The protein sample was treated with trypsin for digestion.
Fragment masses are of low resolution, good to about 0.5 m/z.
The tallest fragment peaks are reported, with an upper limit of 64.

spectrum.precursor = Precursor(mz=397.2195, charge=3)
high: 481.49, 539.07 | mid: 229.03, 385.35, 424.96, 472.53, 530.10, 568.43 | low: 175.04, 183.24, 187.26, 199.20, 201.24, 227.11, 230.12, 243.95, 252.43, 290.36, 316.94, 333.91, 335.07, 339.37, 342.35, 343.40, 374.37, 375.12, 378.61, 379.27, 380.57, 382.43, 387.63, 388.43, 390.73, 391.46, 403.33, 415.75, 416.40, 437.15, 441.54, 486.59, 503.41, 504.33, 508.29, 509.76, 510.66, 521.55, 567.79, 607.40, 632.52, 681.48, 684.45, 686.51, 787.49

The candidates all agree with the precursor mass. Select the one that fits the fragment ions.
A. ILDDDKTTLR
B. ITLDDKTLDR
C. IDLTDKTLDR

C.

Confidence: high
Peaks accounted for: [(201.24, "a2"), (229.03, "b2"), (290.36, "y2"), (316.94, "y5(2+)"), (374.37, "y6(2+)"), (385.35, "y3-18 or b7-18(2+)"), (391.46, "p-18(3+)"), (403.33, "y3"), (424.96, "y7(2+)"), (472.53, "y8-18(2+)"), (481.49, "y8(2+)"), (530.10, "y9-18(2+)"), (539.07, "y9(2+)")]